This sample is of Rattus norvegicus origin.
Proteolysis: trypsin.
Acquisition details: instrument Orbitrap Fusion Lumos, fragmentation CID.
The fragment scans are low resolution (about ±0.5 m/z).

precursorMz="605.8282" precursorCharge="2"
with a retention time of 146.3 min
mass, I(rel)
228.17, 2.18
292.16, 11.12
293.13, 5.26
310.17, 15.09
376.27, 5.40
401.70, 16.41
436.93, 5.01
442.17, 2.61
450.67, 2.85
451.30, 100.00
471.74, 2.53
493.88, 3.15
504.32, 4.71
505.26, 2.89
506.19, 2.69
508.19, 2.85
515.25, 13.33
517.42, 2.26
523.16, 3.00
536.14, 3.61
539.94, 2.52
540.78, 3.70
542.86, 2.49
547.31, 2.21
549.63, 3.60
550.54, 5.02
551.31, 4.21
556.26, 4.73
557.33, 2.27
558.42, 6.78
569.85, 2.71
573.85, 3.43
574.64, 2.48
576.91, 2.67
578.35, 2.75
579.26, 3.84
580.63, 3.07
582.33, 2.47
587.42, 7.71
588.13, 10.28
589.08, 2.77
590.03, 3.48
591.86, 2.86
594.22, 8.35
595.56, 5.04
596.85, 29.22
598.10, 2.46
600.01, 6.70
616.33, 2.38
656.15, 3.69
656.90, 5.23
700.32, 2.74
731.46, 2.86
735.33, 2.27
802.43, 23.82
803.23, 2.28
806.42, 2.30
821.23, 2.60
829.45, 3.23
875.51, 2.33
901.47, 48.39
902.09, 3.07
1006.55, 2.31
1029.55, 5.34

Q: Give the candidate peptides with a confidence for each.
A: (tmt)-TLATDAVQY (99%)

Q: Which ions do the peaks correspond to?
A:
- 310.17: y2
- 515.25: b3
- 616.33: b4
- 731.46: b5
- 802.43: b6
- 901.47: b7
- 1029.55: b8
- 292.16: y2-H2O
- 596.85: prec-H2O++

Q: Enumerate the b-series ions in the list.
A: b3, b4, b5, b6, b7 and b8.

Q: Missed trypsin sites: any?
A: There are none.